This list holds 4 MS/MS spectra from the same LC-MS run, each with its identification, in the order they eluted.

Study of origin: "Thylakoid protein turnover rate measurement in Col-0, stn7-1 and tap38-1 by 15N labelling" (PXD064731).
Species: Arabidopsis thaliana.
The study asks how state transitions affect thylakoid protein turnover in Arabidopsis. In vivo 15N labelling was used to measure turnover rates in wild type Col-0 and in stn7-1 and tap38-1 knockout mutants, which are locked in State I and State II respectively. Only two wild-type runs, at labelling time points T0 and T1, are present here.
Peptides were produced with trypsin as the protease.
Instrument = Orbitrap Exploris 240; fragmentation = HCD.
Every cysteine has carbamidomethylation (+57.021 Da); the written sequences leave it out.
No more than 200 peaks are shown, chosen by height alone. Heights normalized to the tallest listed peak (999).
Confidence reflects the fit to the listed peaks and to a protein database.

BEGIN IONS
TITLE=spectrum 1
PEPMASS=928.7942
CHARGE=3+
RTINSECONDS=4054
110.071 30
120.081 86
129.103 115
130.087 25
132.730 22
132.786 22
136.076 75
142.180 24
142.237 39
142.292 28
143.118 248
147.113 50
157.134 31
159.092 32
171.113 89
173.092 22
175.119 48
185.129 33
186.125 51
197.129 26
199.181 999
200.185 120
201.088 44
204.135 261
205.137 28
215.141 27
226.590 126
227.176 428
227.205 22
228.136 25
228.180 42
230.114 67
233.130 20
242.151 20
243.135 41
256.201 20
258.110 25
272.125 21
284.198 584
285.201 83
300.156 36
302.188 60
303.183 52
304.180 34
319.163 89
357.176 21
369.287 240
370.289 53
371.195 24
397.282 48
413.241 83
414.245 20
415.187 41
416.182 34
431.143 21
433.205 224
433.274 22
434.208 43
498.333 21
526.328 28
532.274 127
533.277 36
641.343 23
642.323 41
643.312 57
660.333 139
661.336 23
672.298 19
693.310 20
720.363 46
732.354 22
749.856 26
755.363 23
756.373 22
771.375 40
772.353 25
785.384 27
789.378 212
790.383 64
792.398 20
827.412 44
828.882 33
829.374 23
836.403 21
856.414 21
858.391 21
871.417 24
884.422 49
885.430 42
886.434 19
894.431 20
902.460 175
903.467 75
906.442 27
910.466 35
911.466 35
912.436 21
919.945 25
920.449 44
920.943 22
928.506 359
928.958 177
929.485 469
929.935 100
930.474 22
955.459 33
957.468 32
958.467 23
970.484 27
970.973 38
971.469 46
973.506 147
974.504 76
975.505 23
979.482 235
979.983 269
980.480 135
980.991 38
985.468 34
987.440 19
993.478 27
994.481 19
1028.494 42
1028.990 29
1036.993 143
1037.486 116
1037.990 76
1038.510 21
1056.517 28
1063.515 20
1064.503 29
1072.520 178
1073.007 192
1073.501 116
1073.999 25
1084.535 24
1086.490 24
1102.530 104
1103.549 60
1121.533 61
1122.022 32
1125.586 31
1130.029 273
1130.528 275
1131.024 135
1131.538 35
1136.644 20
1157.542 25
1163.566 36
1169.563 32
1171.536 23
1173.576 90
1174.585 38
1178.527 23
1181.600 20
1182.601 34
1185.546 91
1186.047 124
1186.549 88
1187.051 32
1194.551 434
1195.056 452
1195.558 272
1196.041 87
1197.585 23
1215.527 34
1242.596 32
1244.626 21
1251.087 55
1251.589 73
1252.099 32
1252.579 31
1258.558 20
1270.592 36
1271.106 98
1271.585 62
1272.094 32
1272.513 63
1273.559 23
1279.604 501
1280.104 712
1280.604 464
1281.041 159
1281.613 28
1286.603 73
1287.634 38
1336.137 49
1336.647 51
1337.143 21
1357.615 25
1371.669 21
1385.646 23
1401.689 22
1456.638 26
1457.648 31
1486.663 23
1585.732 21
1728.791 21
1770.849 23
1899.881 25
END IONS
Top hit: LLGIEDADTPSRDDLAEALEQVNDGK
Confidence: secure
Alternative assignments: n/a
PTMs: none | Monoisotopic mass: 2783.3461 Da | Bonds covered: 21 of 25 | Observed mass: 2783.361 Da
Fragment matches: y1 = 147.113, y2 = 204.135, y3 = 319.163, y4 = 433.205, y5 = 532.274, y6 = 660.333, y7 = 789.378, y8 = 902.460, y9 = 973.506, y10 = 1102.530, y11 = 1173.576, y13 = 1401.689, y18^2 = 979.482, y19^2 = 1036.993, y20^2 = 1072.520, y21^2 = 1130.029, y22^2 = 1194.551, y23^2 = 1251.087, y24^2 = 1279.604, y25^2 = 1336.137, b2 = 227.176, b3 = 284.198, b4 = 397.282, b5 = 526.328, b8 = 827.412, b14^2 = 749.856, b17^2 = 906.442, y1-18 = 129.103, y1-17 = 130.087, y2-18 = 186.125, y4-17 = 416.182, y6-18 = 642.323, y6-17 = 643.312, y7-18 = 771.375, y7-17 = 772.353, y10-18 = 1084.535, y16-18^2 = 871.417, y17-18^2 = 919.945, y17-17^2 = 920.449, y18-18^2 = 970.484, y18-17^2 = 970.973, y20-18^2 = 1063.515, y22-18^2 = 1185.546, y24-18^2 = 1270.592, a2 = 199.181, a3 = 256.201, a4 = 369.287, a5 = 498.333, int(LG-28) = 143.118, int(LA-28) = 157.134, int(LG) = 171.113, int(AE-28) = 173.092, int(LA) = 185.129, int(AE) = 201.088, int(IE-28) = 215.141, int(QV) = 228.136, int(EQ-28) = 230.114, int(IE) = 243.135, int(EQ) = 258.110, int(AEA) = 272.125, int(GIE) = 300.156, int(EQV) = 357.176, int(LEQ) = 371.195, int(LGIE) = 413.241, int(GIED) = 415.187, int(EDAD) = 431.143, a2 iso1 = 200.185, y2 iso1 = 205.137, b2 iso1 = 228.180, b3 iso1 = 285.201, a4 iso1 = 370.289, int(LGIE) iso1 = 414.245, y4 iso1 = 434.208, y5 iso1 = 533.277, y6 iso1 = 661.336, y7 iso1 = 790.383, y8 iso1 = 903.467, y17-17^2 iso1 = 920.943, y18-17^2 iso1 = 971.469, y9 iso1 = 974.504, y9 iso2 = 975.505, y18^2 iso1 = 979.983, y18^2 iso2 = 980.480, y19^2 iso1 = 1037.486, y19^2 iso2 = 1037.990, y21^2 iso1 = 1130.528, y21^2 iso2 = 1131.024, y11 iso1 = 1174.585, y22-18^2 iso1 = 1186.047, y22-18^2 iso2 = 1186.549, y22-18^2 iso3 = 1187.051, y22^2 iso1 = 1195.056, y22^2 iso2 = 1195.558, y23^2 iso1 = 1251.589, y23^2 iso2 = 1252.099, y24^2 iso1 = 1280.104, y24^2 iso2 = 1280.604, y25^2 iso1 = 1336.647, y25^2 iso2 = 1337.143

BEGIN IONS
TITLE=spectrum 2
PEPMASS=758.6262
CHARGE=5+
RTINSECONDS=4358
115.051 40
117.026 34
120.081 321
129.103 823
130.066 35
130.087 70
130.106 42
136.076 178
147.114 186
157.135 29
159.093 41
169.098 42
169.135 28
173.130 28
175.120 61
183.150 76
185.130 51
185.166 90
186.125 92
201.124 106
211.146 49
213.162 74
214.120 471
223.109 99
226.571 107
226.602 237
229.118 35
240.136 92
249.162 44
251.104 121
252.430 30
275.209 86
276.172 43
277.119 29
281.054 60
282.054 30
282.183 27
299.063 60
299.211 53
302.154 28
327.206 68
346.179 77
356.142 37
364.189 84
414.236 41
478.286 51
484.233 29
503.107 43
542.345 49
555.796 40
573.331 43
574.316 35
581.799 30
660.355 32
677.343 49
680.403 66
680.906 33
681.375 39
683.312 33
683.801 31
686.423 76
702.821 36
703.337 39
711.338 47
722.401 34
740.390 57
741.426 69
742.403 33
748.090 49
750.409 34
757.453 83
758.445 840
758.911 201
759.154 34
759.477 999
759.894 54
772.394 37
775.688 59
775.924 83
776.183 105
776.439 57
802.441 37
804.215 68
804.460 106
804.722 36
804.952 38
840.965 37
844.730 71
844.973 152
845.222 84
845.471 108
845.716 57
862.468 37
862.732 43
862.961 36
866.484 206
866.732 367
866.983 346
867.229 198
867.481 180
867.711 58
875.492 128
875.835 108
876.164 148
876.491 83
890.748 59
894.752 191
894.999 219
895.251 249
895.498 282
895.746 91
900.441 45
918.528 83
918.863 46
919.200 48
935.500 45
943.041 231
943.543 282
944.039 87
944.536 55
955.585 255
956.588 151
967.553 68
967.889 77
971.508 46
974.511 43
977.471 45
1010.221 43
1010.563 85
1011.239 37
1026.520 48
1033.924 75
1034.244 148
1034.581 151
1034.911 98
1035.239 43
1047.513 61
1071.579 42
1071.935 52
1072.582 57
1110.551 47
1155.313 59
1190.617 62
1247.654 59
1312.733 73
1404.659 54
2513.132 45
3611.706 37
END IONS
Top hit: GGVLSYLAEFKPLGDTQKPVTLDFEKPLVELEKK
Confidence: probable
Alternative assignments: n/a
PTMs: none | Monoisotopic mass: 3788.0652 Da | Bonds covered: 15 of 33 | Observed mass: 3788.095 Da
Fragment matches: y1 = 147.114, y2 = 275.209, y8 = 955.585, y8^2 = 478.286, y9^2 = 542.345, y11^2 = 680.403, y14^2 = 844.973, y16^2 = 943.041, y19^3 = 748.090, y23^2 = 1312.733, y23^3 = 875.492, y26^3 = 1010.221, y27^3 = 1033.924, b2 = 115.051, b3 = 214.120, b4 = 327.206, b5 = 414.236, y1-18 = 129.103, y1-17 = 130.087, b11-18^2 = 574.316, a3 = 186.125, a4 = 299.211, int(LSY-18) = 346.179, int(LSY) = 364.189, immonium F = 120.081, immonium Y = 136.076, y1-18 iso1 = 130.106, y11^2 iso1 = 680.906, y14^2 iso1 = 845.471, y16^2 iso1 = 943.543, y16^2 iso2 = 944.039, y16^2 iso3 = 944.536, y8 iso1 = 956.588, y26^3 iso1 = 1010.563

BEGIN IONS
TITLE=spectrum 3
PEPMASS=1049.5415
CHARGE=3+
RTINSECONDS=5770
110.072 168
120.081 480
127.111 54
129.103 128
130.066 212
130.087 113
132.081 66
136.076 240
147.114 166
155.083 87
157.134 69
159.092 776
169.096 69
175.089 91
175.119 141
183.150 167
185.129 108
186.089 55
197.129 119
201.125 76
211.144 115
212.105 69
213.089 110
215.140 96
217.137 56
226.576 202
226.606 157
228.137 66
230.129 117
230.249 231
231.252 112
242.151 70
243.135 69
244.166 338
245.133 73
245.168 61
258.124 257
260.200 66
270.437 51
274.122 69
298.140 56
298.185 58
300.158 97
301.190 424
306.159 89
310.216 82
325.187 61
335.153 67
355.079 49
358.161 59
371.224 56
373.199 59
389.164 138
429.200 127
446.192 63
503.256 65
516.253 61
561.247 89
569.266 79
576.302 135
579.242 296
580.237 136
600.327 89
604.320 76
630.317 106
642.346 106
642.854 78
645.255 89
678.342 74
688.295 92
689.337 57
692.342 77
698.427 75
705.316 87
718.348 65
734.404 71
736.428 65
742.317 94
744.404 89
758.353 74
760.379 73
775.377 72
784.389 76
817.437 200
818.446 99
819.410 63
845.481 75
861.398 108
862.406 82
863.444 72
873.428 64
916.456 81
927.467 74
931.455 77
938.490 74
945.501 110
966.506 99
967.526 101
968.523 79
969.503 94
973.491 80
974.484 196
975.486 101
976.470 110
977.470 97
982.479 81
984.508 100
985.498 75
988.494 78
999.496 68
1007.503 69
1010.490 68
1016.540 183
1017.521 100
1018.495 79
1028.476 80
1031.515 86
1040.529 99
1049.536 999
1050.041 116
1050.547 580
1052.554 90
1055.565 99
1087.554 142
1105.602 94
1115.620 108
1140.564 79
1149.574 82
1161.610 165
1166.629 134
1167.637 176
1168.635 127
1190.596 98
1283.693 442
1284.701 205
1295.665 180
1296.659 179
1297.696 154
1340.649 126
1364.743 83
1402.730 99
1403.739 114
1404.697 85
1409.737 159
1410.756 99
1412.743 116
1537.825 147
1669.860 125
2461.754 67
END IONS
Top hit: LSMTENVASILSLDEM(ox)LPAVAQGAIGIACR
Confidence: probable
Alternative assignments: n/a
PTMs: oxidation on M16 | Monoisotopic mass: 3145.5821 Da | Bonds covered: 10 of 29 | Observed mass: 3145.603 Da
Fragment matches: y1 = 175.119, y2 = 335.153, y5 = 576.302, y8 = 817.437, y9 = 945.501, y10 = 1016.540, y11 = 1115.620, y13 = 1283.693, y13^2 = 642.346, b2 = 201.125, b7 = 775.377, y3-17 = 389.164, y10-17 = 999.496, y19-18^2 = 985.498, b7-17 = 758.353, p^3 = 1049.536, y8 iso1 = 818.446, y13 iso1 = 1284.701

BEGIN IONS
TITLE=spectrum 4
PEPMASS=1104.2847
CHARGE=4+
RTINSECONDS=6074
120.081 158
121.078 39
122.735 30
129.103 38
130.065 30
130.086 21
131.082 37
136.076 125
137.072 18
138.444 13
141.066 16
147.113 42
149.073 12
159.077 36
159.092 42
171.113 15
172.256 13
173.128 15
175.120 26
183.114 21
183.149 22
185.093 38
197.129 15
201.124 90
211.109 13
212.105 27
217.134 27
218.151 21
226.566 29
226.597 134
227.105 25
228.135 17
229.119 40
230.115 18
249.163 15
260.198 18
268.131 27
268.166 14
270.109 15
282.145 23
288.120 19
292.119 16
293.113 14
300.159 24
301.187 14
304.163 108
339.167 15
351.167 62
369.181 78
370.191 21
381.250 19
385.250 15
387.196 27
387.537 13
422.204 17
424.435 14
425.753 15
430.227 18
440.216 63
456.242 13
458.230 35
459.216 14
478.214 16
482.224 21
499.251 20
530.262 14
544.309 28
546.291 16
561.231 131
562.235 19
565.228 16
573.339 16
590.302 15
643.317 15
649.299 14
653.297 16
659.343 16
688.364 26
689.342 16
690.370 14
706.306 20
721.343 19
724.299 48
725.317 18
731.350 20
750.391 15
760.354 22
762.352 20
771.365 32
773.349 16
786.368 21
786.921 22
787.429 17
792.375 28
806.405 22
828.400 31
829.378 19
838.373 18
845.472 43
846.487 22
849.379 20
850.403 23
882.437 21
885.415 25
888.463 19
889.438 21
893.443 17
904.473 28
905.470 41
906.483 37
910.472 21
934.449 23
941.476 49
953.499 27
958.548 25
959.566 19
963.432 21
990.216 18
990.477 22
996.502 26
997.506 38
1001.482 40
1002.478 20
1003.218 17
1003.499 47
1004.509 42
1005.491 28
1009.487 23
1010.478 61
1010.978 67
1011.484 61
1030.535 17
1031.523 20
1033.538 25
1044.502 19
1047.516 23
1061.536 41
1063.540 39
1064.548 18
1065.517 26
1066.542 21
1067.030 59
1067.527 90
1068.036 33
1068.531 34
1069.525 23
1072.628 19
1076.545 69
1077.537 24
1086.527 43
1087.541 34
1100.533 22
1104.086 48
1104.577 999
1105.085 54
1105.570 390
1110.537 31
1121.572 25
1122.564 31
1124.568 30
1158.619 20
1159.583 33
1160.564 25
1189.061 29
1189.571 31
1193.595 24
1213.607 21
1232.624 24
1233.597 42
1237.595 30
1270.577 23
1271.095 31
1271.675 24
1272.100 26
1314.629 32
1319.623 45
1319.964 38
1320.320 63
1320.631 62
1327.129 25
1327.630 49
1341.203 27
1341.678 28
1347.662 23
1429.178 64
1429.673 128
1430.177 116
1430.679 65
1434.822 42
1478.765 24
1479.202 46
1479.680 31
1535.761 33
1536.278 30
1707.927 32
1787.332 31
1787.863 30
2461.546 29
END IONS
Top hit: EVASAPSTVNMEELVGFLYEDLPHLFDDQGIDKTAYDER
Confidence: probable
Alternative assignments: n/a
PTMs: none | Monoisotopic mass: 4413.0635 Da | Bonds covered: 15 of 38 | Observed mass: 4413.110 Da
Fragment matches: y1 = 175.120, y2 = 304.163, y5 = 653.297, y7 = 882.437, y9 = 1110.537, y17^2 = 1010.478, y18^2 = 1067.030, y20^2 = 1189.061, y21^2 = 1270.577, y22^2 = 1327.129, y24^2 = 1429.178, y34^3 = 1319.623, b2 = 229.119, b3 = 300.159, b4 = 387.196, b5 = 458.230, y4-17 = 565.228, y17-18^2 = 1001.482, b2-18 = 211.109, b3-18 = 282.145, b4-18 = 369.181, b5-18 = 440.216, a2 = 201.124, int(ASA-18) = 212.105, int(ASA) = 230.115, int(KTA) = 301.187, int(PSTVN) = 499.251, immonium F = 120.081, immonium Y = 136.076, y17^2 iso1 = 1010.978, y17^2 iso2 = 1011.484, y18^2 iso1 = 1067.527, y18^2 iso2 = 1068.036, y18^2 iso3 = 1068.531, y20^2 iso1 = 1189.571, y34^3 iso1 = 1319.964, y22^2 iso1 = 1327.630, y24^2 iso1 = 1429.673, y24^2 iso2 = 1430.177, y24^2 iso3 = 1430.679